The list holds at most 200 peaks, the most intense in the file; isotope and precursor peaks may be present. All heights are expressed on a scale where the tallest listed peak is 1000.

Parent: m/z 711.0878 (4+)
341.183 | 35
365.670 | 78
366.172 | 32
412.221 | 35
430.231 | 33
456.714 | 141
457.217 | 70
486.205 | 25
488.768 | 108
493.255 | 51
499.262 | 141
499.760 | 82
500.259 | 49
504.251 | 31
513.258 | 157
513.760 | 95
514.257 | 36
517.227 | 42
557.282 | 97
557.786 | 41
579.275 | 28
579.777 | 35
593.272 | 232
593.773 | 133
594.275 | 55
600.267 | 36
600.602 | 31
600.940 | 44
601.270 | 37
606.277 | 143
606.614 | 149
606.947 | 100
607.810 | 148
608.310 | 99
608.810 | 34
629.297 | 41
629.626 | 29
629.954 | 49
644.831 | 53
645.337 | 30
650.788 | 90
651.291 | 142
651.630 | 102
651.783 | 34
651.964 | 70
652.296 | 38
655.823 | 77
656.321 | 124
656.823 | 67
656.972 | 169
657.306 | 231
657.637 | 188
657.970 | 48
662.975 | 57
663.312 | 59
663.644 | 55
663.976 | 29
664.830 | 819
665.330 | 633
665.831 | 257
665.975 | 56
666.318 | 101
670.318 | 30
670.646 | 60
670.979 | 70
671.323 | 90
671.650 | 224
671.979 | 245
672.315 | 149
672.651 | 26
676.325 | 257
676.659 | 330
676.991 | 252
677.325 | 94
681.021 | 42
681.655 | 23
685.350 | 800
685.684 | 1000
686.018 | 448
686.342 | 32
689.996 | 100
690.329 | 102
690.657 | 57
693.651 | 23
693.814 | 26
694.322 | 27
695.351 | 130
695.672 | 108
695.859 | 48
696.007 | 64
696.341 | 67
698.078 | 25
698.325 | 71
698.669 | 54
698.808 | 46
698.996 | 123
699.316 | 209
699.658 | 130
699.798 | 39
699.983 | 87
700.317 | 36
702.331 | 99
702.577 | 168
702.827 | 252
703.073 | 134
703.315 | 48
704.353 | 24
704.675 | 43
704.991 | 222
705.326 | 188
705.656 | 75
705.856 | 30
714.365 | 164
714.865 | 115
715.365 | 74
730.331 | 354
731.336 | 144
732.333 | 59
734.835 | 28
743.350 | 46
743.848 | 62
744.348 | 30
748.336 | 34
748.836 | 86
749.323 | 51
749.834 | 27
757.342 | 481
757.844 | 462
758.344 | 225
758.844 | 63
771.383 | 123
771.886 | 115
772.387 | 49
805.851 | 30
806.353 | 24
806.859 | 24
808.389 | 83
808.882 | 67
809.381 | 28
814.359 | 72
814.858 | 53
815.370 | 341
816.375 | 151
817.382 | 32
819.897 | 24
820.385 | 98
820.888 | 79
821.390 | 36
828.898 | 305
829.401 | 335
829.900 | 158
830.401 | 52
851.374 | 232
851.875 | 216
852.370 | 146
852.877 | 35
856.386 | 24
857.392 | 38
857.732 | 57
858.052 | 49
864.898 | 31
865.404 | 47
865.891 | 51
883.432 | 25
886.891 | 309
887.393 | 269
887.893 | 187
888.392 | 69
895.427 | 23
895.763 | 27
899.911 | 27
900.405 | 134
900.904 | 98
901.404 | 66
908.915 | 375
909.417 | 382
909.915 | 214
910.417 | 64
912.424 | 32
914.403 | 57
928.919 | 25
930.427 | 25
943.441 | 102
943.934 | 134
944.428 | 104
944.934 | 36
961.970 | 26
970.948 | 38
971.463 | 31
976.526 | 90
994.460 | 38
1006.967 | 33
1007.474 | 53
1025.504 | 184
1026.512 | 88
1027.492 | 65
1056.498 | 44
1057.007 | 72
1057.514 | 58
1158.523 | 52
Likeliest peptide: TGIYHGGEPLC[+57.0215]DNVNTQRVPC[+57.0215]SNPR
Estimated probability: 99%
Mods: carbamidomethylation on C11 and carbamidomethylation on C21 | Precursor error: +4.9 ppm | Share of listed intensity explained: 55% | Bond coverage: 13 of 24 | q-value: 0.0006 | Organism: Mus musculus | Order not fixed by the main ion series: T1-E8, P20-N23, P24-R25
Peak annotations:
y11^2+	664.830
y11^2+ M+1	665.330
b14^2+	757.342
b14^2+ M+1	757.844
y15^2+ M+1	909.417
y15^2+	908.915
y6	730.331
b8	815.370
y14^2+ M+1	829.401
y17^3+ M+1	676.659
y14^2+	828.898
y11^2+ M+2	665.831
y17^3+	676.325
y17^3+ M+2	676.991
b18^3+ M+1	671.979
b11^2+	593.272
b14^2+ M+2	758.344
b18^3+	671.650
y15^2+ M+2	909.915
internal-PLC[+57.0215]DNV	699.316
b10	1025.504
y12^2+	714.365
y14^2+ M+2	829.900
b10^2+	513.258
b8 M+1	816.375
y15^3+ M+1	606.614
b18^3+ M+2	672.315
y10^2+	607.810
y6 M+1	731.336
y15^3+	606.277
b12^2+ M+1	651.291
b9^2+	456.714
y15-NH3^2+	900.405
b11^2+ M+1	593.773
y11-NH3^2+	656.321
y13^2+	771.383
y12^2+ M+1	714.865
y13^2+ M+1	771.886
y15^3+ M+2	606.947
y10^2+ M+1	608.310
y14-NH3^2+	820.385
y15-NH3^2+ M+1	900.904
y9^2+	557.282
b10^2+ M+1	513.760
y17^3+ M+3	677.325
b12^2+	650.788
b10 M+1	1026.512
b14-NH3^2+	748.836
y14-NH3^2+ M+1	820.888
y6^2+	365.670
y11-H2O^2+	655.823
y12^2+ M+2	715.365
b15^2+	814.359
b19^2+ M+1	1057.007
b9^2+ M+1	457.217
y11-NH3^2+ M+1	656.823
y15-NH3^2+ M+2	901.404
y15^2+ M+3	910.417
b14^2+ M+3	758.844
y6 M+2	732.333
b19^2+ M+2	1057.514
b23^3+ M+1	857.732
b11^2+ M+2	594.275
b15^2+ M+1	814.858
b18^2+ M+1	1007.474
y14^2+ M+3	830.401
y8^2+	493.255
internal-NTQR	500.259
y13^2+ M+2	772.387
b16^2+ M+1	865.404
b13-H2O^2+	698.808
b19^2+	1056.498
b19^3+	704.675
y9^2+ M+1	557.786
b23^3+	857.392
b10^2+ M+2	514.257
y14-NH3^2+ M+2	821.390
b14-H2O^2+	748.336
y10^2+ M+2	608.810
b18^2+	1006.967
b8 M+2	817.382
b9	912.424
y6^2+ M+1	366.172
b16^2+	864.898
b10-H2O^2+	504.251
b15-NH3^2+	805.851
y12-NH3^2+	705.856
y15-H2O^2+	899.911
b18^3+ M+3	672.651
b17^2+	928.919
internal-PLC[+57.0215]D	486.205
y14-H2O^2+	819.897
b15-NH3^2+ M+1	806.353
b15-NH3^2+ M+2	806.859

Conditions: The sample was sourced from Mus musculus. Sample conditions: run type: fraction series; strain: C57BL/6; material: cerebellum; extract: synaptosome fraction; treatment: DSSO cross-linking; fraction: SCX fraction 18. Proteolysis was carried out with trypsin. MS instrument: LTQ Orbitrap Elite | fragmentation: CID.